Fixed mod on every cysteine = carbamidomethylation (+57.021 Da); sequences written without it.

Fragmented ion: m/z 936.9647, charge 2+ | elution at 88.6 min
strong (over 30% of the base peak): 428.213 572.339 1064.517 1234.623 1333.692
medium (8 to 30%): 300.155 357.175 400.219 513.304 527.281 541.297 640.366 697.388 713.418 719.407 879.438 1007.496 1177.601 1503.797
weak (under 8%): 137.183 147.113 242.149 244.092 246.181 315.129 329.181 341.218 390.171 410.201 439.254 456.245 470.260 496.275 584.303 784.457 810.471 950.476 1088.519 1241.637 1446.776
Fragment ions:
147.11,y1 +K
713.42,y6
784.46,y7 +A
1241.64,y11
390.17,b3 +IEM[Oxidation]
439.25,b4-64
Rank 1: IEM[Oxidation]LENDDLAPLIDQK (confidence 0.90)
PTMs: oxidation on M3
Chemical formula: C80H133N19O30S
Mass error: -2.0 ppm
Explained intensity: 6%
Backbone bonds with an ion: 5 of 15
Precursor neutral mass: 1871.915 Da
Probably mixed in: IADAGIVGLGGACFPTQVK/2 at m/z 937.50, with y2 246.18, b3 300.16, b5 428.21, b6 541.30, y5 572.34, b7 640.37, b8 697.39, y6 719.41, b9 810.47, y7 879.44, y8 950.48, y9 1007.50, y10 1064.52, y11 1177.60, y12 1234.62, y13 1333.69, y14 1446.78, y15 1503.80

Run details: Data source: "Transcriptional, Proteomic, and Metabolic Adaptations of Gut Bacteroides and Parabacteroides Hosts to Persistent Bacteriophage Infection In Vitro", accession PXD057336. Enzyme: trypsin. Acquisition details: instrument Orbitrap Exploris 480, fragmentation HCD.